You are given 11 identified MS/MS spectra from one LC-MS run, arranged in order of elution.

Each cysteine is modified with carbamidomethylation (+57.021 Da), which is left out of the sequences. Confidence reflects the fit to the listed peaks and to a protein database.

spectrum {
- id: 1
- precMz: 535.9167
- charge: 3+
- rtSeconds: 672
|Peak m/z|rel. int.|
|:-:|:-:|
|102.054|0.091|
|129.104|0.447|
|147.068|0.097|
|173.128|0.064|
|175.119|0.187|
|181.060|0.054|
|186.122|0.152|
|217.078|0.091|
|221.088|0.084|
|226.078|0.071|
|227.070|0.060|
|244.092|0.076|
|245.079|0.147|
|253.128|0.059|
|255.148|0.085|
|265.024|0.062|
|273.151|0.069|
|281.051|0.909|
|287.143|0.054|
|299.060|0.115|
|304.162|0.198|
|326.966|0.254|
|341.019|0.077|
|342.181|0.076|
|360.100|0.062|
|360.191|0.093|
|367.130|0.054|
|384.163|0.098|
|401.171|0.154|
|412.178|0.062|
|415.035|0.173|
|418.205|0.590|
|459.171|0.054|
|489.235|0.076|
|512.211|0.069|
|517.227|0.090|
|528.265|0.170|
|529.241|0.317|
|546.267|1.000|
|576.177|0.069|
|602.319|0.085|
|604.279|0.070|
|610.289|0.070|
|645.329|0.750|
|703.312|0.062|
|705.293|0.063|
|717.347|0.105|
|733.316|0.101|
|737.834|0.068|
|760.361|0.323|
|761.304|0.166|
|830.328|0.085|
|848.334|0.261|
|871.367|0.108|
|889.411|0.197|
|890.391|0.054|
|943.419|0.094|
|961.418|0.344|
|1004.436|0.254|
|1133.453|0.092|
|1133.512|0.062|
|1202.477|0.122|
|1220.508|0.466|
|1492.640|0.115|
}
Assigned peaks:
| m/z | ion |
|---|---|
| 175.119 | y1 +R |
| 304.162 | y2 +E |
| 418.205 | y3 +N |
| 546.267 | y4 +Q |
| 645.329 | y5 +V |
| 760.361 | y6 +D |
| 889.411 | y7 +E |
| 1004.436 | y8 +D |
| 1133.453 | y9 +E |
| 1220.508 | y10 +S |
| 703.312 | y12(2+) +GK |
| 1492.640 | y13 +S |
| 602.319 | b6 |
| 717.347 | b7 +D |
| 961.418 | b9 +ED |
| 401.171 | y3-NH3 |
| 529.241 | y4-NH3 |
| 1202.477 | y10-H2O |
| 737.834 | y13-H2O(2+) |
| 943.419 | b9-H2O |
| 173.128 | a2 |
| 244.092 | int(NE) |
| 245.079 | int(ED) |
| 342.181 | int(VQN) |
| 360.191 | int(SGKS) |
| 459.171 | int(DEDV) |
| 102.054 | immonium E |
Candidates, best first: {"LSGKSEDEDVQNER": "confident, 99%"}
Formula: C63H104N20O29 | Theoretical neutral mass: 1604.7278 Da | Backbone bonds with an ion: 12 of 13

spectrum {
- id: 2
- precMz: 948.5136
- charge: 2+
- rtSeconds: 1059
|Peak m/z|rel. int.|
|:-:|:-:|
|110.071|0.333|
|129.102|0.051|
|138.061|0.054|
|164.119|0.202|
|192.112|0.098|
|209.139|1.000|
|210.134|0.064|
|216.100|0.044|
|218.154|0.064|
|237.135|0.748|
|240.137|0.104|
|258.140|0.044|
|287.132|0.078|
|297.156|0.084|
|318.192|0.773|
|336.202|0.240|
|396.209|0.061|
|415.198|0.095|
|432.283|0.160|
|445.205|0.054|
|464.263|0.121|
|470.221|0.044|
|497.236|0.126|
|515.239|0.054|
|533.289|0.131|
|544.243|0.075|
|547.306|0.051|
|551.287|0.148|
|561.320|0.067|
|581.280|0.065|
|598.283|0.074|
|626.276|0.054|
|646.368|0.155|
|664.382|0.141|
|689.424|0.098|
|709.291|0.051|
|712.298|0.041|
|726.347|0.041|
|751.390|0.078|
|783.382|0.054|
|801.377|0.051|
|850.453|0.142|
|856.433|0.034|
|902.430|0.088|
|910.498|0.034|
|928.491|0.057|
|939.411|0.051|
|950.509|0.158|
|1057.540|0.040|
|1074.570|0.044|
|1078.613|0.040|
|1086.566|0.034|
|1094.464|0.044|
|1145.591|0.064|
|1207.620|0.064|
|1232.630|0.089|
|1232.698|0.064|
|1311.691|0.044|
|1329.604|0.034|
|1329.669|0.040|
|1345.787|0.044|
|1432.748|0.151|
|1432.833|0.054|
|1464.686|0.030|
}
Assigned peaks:
| m/z | ion |
|---|---|
| 218.154 | y2 +AK |
| 432.283 | y4 +TI |
| 561.320 | y5 +E |
| 689.424 | y6 +K |
| 1074.570 | y9 +QQE |
| 1232.630 | y11 +SA |
| 1432.748 | y13 +SI |
| 237.135 | b2 +HV |
| 336.202 | b3 +V |
| 464.263 | b4 +Q |
| 551.287 | b5 +S |
| 664.382 | b6 +I |
| 950.509 | b9 +SAQ |
| 1207.620 | b11 +QE |
| 129.102 | y1-H2O |
| 1057.540 | y9-NH3 |
| 318.192 | b3-H2O |
| 533.289 | b5-H2O |
| 646.368 | b6-H2O |
| 209.139 | a2 |
| 216.100 | int(QS) |
| 110.071 | immonium H |
Candidates, best first: {"HVVQSISAQQEKETIAK": "confident, 99%"}
Formula: C81H138N24O28 | Theoretical neutral mass: 1895.0112 Da | Backbone bonds with an ion: 11 of 16

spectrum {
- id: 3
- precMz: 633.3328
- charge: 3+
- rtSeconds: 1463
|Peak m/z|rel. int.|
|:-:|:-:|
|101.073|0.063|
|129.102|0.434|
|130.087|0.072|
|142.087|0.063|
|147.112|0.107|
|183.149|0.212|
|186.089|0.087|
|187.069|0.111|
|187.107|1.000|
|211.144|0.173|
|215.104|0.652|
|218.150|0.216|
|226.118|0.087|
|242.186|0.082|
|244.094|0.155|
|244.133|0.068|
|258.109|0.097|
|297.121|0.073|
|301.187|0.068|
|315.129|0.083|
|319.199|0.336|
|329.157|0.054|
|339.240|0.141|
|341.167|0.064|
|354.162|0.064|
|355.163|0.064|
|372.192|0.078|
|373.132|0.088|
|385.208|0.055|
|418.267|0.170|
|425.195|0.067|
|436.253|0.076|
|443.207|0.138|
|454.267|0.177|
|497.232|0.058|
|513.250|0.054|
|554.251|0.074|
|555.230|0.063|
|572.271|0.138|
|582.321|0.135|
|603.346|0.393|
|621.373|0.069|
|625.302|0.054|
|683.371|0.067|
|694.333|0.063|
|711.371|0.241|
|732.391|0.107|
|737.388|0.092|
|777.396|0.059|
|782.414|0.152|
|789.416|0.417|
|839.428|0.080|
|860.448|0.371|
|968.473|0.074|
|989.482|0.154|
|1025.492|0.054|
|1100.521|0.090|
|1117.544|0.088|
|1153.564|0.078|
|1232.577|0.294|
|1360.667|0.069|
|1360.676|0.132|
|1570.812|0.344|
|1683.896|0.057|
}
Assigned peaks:
| m/z | ion |
|---|---|
| 147.112 | y1 +K |
| 218.150 | y2 +A |
| 319.199 | y3 +T |
| 418.267 | y4 +V |
| 603.346 | y6 +GQ |
| 732.391 | y7 +E |
| 789.416 | y8 +G |
| 860.448 | y9 +A |
| 989.482 | y10 +E |
| 1117.544 | y11 +Q |
| 1232.577 | y12 +D |
| 1360.667 | y13 +K |
| 737.388 | y14(2+) +L |
| 1570.812 | y15 +P |
| 1683.896 | y16 +I |
| 215.104 | b2 +DV |
| 129.102 | y1-H2O |
| 130.087 | y1-NH3 |
| 301.187 | y3-H2O |
| 1100.521 | y11-NH3 |
| 777.396 | y15-NH3(2+) |
| 187.107 | a2 |
| 183.149 | int(IP-CO) |
| 186.089 | int(GQ) |
| 211.144 | int(IP) |
| 242.186 | int(LK) |
| 244.094 | int(DQ) |
| 258.109 | int(QE) |
| 297.121 | int(EGQ-H2O) |
| 315.129 | int(EGQ) |
| 339.240 | int(PLK) |
| 454.267 | int(PLKD) |
| 711.371 | int(PLKDQE) |
Candidates, best first: {"DVIPLKDQEAGEGQVTAK": "confident, 99%"}
Formula: C81H136N22O30 | Theoretical neutral mass: 1896.9793 Da | Backbone bonds with an ion: 15 of 17

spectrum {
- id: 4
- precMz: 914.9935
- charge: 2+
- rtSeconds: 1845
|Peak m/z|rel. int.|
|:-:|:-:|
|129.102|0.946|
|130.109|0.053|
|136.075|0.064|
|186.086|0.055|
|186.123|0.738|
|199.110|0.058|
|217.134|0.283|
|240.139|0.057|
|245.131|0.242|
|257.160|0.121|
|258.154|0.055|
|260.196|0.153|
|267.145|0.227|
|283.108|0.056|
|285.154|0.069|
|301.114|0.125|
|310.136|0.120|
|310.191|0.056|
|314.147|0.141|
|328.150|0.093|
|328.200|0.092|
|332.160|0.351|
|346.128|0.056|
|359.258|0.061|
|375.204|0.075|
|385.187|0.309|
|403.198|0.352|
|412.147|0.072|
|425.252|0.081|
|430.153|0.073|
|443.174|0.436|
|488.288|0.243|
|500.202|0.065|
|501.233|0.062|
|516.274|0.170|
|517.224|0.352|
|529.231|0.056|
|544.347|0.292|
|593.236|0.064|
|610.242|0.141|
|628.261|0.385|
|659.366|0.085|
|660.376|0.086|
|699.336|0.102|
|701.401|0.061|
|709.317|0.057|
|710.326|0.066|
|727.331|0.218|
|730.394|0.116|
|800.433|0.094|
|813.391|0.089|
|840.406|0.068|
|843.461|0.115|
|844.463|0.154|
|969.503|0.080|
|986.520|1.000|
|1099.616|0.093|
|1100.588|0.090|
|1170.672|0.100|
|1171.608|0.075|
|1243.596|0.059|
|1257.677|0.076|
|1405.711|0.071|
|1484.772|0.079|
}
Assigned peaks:
| m/z | ion |
|---|---|
| 260.196 | y2 +LK |
| 544.347 | y5 +GQV |
| 659.366 | y6 +D |
| 986.520 | y9 +PTE |
| 1099.616 | y10 +L |
| 1257.677 | y12 +SA |
| 328.200 | b4 |
| 425.252 | b5 +P |
| 730.394 | b8 +FSA |
| 843.461 | b9 +L |
| 129.102 | y1-H2O |
| 969.503 | y9-NH3 |
| 1484.772 | y14-NH3 |
| 310.191 | b4-H2O |
| 257.160 | int(AGK) |
| 301.114 | int(DGQ) |
| 328.150 | int(PTE) |
| 332.160 | int(PFS) |
| 346.128 | int(TED) |
| 403.198 | int(PFSA) |
| 500.202 | int(PTEDG) |
| 628.261 | int(PTEDGQ) |
Candidates, best first: {"AAGKPFSALPTEDGQVLK": "fairly confident, 90%"}
Formula: C82H133N21O26 | Theoretical neutral mass: 1827.9731 Da | Backbone bonds with an ion: 8 of 17

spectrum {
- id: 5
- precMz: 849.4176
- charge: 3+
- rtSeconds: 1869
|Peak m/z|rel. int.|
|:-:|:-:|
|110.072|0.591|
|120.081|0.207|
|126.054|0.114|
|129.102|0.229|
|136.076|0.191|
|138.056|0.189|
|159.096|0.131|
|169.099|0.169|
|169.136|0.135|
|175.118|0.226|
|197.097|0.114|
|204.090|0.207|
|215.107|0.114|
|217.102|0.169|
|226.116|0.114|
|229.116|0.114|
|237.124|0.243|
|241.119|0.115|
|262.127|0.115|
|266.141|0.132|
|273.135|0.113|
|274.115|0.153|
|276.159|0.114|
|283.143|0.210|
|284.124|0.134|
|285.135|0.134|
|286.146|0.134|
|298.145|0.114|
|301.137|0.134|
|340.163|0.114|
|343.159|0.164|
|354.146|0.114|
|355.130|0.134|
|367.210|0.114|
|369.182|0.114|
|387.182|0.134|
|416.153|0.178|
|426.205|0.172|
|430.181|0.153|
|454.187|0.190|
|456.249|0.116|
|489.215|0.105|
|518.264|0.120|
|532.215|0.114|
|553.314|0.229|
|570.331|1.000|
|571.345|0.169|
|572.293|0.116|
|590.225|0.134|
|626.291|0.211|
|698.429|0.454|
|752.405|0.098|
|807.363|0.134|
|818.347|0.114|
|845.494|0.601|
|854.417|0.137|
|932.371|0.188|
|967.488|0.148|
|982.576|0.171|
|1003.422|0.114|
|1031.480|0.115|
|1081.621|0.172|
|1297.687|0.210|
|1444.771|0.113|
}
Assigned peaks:
| m/z | ion |
|---|---|
| 175.118 | y1 +R |
| 570.331 | y5 |
| 698.429 | y6 +K |
| 845.494 | y7 +F |
| 1081.621 | y9 +VH |
| 1297.687 | y11 +TD |
| 1444.771 | y12 +F |
| 343.159 | b3 +VNE |
| 932.371 | b8 |
| 456.249 | y4-NH3 |
| 553.314 | y5-NH3 |
| 285.135 | int(HF) |
| 416.153 | int(HYD) |
| 110.072 | immonium H |
| 120.081 | immonium F |
| 136.076 | immonium Y |
Candidates, best first: {"VNESSHYDVAFTDVHFKPGQIR": "fairly confident, 90%"}
Formula: C114H168N32O35 | Theoretical neutral mass: 2545.2350 Da | Backbone bonds with an ion: 9 of 21

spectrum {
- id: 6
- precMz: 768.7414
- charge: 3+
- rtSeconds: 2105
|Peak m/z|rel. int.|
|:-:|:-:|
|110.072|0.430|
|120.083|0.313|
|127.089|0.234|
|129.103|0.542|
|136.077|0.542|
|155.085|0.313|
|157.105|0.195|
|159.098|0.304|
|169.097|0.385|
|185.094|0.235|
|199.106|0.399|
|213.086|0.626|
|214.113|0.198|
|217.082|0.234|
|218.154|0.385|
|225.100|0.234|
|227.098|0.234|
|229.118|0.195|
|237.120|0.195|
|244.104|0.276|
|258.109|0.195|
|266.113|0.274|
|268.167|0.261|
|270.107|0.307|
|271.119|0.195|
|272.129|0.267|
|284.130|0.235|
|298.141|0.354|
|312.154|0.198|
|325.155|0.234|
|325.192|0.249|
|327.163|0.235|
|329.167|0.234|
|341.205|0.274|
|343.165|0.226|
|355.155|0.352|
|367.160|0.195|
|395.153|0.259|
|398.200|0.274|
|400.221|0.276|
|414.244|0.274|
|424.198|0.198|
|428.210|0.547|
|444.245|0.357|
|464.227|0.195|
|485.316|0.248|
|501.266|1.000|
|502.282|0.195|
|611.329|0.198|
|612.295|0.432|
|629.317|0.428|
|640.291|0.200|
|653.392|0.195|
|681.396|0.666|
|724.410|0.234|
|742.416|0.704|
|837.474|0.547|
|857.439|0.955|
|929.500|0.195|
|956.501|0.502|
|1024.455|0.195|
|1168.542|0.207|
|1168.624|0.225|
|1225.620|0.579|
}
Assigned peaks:
| m/z | ion |
|---|---|
| 218.154 | y2 +AK |
| 444.245 | y4 +PE |
| 501.266 | y5 +G |
| 629.317 | y6 +Q |
| 742.416 | y7 +L |
| 857.439 | y8 +D |
| 956.501 | y9 +V |
| 1225.620 | y12 +GPD |
| 681.396 | b7 |
| 341.205 | b7(2+) |
| 837.474 | b9 +VG |
| 129.103 | y1-H2O |
| 214.113 | y4-NH3(2+) |
| 612.295 | y6-NH3 |
| 724.410 | y7-H2O |
| 199.106 | b4-NH3(2+) |
| 268.167 | int(VPA) |
| 270.107 | int(GPD) |
| 298.141 | int(PEA) |
| 312.154 | int(DVP) |
| 400.221 | int(KGDV) |
Candidates, best first: {"IKGDVPAVGLEGPDVDLQGPEAK": "fairly confident, 90%"}
Formula: C101H166N26O35 | Theoretical neutral mass: 2303.2009 Da | Backbone bonds with an ion: 10 of 22

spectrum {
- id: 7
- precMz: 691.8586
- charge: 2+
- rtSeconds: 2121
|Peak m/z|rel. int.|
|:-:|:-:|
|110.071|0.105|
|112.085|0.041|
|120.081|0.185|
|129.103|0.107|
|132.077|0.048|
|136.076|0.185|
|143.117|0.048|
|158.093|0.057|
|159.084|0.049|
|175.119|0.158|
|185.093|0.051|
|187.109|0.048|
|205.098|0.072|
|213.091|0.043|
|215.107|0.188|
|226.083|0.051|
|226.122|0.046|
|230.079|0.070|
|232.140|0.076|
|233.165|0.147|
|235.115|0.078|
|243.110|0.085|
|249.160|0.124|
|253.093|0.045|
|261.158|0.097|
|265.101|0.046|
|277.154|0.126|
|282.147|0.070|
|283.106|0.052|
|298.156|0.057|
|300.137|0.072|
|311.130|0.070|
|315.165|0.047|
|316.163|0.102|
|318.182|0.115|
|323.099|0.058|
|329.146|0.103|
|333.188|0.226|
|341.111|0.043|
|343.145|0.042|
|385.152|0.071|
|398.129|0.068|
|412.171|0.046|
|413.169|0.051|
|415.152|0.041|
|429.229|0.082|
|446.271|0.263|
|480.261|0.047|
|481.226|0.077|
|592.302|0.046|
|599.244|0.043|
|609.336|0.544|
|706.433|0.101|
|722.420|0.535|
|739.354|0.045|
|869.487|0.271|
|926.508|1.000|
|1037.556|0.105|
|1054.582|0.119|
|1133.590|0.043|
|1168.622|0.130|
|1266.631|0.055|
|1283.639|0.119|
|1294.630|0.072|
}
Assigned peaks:
| m/z | ion |
|---|---|
| 175.119 | y1 +R |
| 232.140 | y2 +G |
| 333.188 | y3 +T |
| 446.271 | y4 +I |
| 609.336 | y5 +Y |
| 722.420 | y6 +L |
| 869.487 | y7 +F |
| 926.508 | y8 +G |
| 1168.622 | y10 +NQ |
| 1283.639 | y11 +D |
| 329.146 | b3 +VDN |
| 158.093 | y1-NH3 |
| 316.163 | y3-NH3 |
| 187.109 | a2 |
| 205.098 | int(GF) |
| 230.079 | int(DN) |
| 233.165 | int(FL-CO) |
| 243.110 | int(NQ) |
| 249.160 | int(LY-CO) |
| 261.158 | int(FL) |
| 277.154 | int(LY) |
| 318.182 | int(GFL) |
| 120.081 | immonium F |
| 136.076 | immonium Y |
Candidates, best first: {"VDNQGFLYITGR": "confident, 99%"}
Formula: C62H95N17O19 | Theoretical neutral mass: 1381.6990 Da | Backbone bonds with an ion: 11 of 11

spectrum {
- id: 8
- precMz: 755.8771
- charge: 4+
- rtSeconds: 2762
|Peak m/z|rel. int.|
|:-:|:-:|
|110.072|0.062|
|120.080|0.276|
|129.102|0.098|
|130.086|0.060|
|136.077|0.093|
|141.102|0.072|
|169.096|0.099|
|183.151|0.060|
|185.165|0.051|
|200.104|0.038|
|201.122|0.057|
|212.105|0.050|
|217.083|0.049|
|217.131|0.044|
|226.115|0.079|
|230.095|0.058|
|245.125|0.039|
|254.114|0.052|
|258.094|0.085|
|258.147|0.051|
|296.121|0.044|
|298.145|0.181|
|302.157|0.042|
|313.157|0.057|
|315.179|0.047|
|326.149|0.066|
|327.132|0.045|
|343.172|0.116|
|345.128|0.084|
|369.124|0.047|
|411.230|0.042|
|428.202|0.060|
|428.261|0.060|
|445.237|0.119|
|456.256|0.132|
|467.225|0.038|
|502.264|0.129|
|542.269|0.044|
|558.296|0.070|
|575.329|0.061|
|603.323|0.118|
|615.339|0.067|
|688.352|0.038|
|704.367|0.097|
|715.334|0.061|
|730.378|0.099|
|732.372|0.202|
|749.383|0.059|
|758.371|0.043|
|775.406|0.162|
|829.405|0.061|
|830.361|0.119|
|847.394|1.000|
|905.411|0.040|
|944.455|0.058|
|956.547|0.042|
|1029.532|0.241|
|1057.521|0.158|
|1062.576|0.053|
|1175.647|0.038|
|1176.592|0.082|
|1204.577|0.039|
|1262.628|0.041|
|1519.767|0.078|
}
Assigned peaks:
| m/z | ion |
|---|---|
| 445.237 | y4 |
| 502.264 | y5 +G |
| 615.339 | y6 +L |
| 730.378 | y7 +D |
| 1062.576 | y10 +GFK |
| 1175.647 | y11 +L |
| 1519.767 | y14 +PCS |
| 343.172 | b3 +RGE |
| 456.256 | b4 +L |
| 603.323 | b5 +F |
| 732.372 | b6 +E |
| 847.394 | b7 +D |
| 944.455 | b8 +P |
| 1057.521 | b9 +L |
| 1204.577 | b10 +F |
| 129.102 | y1-H2O |
| 130.086 | y1-NH3 |
| 326.149 | b3-NH3 |
| 715.334 | b6-NH3 |
| 830.361 | b7-NH3 |
| 315.179 | a3 |
| 428.261 | a4 |
| 575.329 | a5 |
| 1029.532 | a9 |
| 141.102 | int(PA-CO) |
| 169.096 | int(PA) |
| 201.122 | int(SL) |
| 212.105 | int(PN) |
| 120.080 | immonium F |
Candidates, best first: {"RGELFEDPLFPAEPCSLGFKDLGPNSK": "confident, 99%"}
Formula: C136H206N34O42S | Theoretical neutral mass: 3019.4750 Da | Backbone bonds with an ion: 15 of 26

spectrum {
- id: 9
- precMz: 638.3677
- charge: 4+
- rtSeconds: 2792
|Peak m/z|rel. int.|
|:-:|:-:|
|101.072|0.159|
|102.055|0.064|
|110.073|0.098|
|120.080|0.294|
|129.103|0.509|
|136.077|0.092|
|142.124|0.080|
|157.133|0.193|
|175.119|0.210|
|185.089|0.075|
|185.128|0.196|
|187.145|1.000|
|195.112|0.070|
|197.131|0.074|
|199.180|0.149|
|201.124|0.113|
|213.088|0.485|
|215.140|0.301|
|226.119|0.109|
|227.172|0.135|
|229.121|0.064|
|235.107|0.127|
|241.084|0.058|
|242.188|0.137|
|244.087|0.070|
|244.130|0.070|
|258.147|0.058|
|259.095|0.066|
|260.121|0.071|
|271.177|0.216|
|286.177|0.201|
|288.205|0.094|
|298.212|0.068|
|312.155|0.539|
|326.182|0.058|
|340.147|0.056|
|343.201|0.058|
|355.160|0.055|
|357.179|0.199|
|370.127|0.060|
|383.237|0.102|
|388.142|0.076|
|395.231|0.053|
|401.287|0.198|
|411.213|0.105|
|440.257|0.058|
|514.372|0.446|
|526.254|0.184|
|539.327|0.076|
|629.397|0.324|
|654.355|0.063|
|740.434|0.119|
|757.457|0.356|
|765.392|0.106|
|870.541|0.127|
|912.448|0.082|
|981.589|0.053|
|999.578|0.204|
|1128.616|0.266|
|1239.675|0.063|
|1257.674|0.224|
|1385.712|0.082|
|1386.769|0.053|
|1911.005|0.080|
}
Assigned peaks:
| m/z | ion |
|---|---|
| 175.119 | y1 +R |
| 288.205 | y2 +L |
| 401.287 | y3 +I |
| 514.372 | y4 +I |
| 629.397 | y5 +D |
| 757.457 | y6 +Q |
| 870.541 | y7 +I |
| 999.578 | y8 +E |
| 1128.616 | y9 +E |
| 1257.674 | y10 +E |
| 1911.005 | y16 |
| 215.140 | b2 +TL |
| 286.177 | b3 +A |
| 271.177 | y2-NH3 |
| 740.434 | y6-NH3 |
| 197.131 | b2-H2O |
| 187.145 | a2 |
| 157.133 | int(LA-CO) |
| 185.128 | int(LA) |
| 213.088 | int(PD) |
| 242.188 | int(IK) |
| 244.130 | int(DK) |
| 258.147 | int(KE) |
| 298.212 | int(LAI) |
| 312.155 | int(PDV) |
| 357.179 | int(IQD) |
| 526.254 | int(PDVVD) |
| 101.072 | immonium Q |
| 102.055 | immonium E |
Candidates, best first: {"TLAIIKPDVVDKEEEIQDIILR": "confident, 99%"}
Formula: C114H196N28O37 | Theoretical neutral mass: 2549.4316 Da | Backbone bonds with an ion: 13 of 21

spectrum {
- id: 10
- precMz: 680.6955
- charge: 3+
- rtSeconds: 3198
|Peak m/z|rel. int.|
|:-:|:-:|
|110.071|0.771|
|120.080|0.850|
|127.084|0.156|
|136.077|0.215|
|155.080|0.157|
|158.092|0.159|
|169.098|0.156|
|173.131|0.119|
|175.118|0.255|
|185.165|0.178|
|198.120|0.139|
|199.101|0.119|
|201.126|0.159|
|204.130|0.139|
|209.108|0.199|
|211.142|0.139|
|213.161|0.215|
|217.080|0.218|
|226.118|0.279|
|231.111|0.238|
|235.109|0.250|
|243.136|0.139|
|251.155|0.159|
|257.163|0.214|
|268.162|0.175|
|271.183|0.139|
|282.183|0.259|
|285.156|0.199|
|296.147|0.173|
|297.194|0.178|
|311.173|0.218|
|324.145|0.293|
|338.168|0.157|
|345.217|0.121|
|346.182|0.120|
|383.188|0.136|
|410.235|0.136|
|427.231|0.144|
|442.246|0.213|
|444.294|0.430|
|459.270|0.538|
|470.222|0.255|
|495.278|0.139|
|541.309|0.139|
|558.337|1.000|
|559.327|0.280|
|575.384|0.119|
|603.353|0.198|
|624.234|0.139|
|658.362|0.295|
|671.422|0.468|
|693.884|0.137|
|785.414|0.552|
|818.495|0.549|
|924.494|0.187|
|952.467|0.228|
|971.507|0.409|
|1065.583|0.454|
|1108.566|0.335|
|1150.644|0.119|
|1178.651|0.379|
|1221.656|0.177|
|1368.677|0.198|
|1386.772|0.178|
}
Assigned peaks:
| m/z | ion |
|---|---|
| 175.118 | y1 +R |
| 444.294 | y4 +GVL |
| 559.327 | y5 +D |
| 785.414 | y7 +PE |
| 971.507 | y8 +W |
| 1108.566 | y9 +H |
| 1221.656 | y10 +L |
| 155.080 | b2 +GP |
| 226.118 | b3 +A |
| 158.092 | y1-NH3 |
| 541.309 | y5-H2O |
| 924.494 | b17-H2O(2+) |
| 198.120 | a3 |
| 110.071 | immonium H |
| 120.080 | immonium F |
| 136.077 | immonium Y |
Candidates, best first: {"GPAVYAIFLHWPEDGVLR": "confident, 99%"}
Formula: C98H142N24O24 | Theoretical neutral mass: 2039.0629 Da | Backbone bonds with an ion: 9 of 17

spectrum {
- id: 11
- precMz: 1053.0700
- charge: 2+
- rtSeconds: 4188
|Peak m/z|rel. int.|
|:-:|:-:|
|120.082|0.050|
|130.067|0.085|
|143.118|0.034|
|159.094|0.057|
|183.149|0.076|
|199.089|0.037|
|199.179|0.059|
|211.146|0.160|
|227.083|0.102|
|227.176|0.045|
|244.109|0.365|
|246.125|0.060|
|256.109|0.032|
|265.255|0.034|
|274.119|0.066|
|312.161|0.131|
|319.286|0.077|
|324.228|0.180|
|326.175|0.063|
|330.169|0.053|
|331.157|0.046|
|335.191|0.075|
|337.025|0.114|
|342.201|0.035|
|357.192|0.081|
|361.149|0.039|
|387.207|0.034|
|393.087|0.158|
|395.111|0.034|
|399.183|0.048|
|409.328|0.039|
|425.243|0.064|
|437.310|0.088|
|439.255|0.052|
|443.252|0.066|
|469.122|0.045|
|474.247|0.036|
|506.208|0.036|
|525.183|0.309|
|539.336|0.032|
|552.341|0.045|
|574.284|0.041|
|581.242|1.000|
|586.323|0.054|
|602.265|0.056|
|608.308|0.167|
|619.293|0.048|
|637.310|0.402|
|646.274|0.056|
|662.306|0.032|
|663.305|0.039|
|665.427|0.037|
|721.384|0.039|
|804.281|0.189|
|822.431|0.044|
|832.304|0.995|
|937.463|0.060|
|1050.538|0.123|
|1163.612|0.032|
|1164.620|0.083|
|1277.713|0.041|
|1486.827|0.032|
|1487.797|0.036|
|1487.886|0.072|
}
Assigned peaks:
| m/z | ion |
|---|---|
| 335.191 | y3 +STK |
| 608.308 | y5 +CL |
| 721.384 | y6 +I |
| 822.431 | y7 +T |
| 937.463 | y8 +D |
| 1050.538 | y9 +I |
| 1163.612 | y10 +I |
| 1486.827 | y13 +PLL |
| 244.109 | b2 +WG |
| 357.192 | b3 +I |
| 619.293 | b5 +FD |
| 120.082 | immonium F |
| 159.094 | immonium W |
Candidates, best first: {"WGIFDPLLIIDTICLSTK": "confident, 99%"}
Formula: C99H157N21O27S | Theoretical neutral mass: 2104.1279 Da | Backbone bonds with an ion: 10 of 17

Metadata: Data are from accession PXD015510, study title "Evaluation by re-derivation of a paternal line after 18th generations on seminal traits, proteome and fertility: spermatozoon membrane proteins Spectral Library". The origin of the sample is Oryctolagus cuniculus cuniculus. Sample conditions: strain: paternal line R; material: spermatozoa. The protein sample was treated with trypsin for digestion. Analysis was carried out on TripleTOF 5600.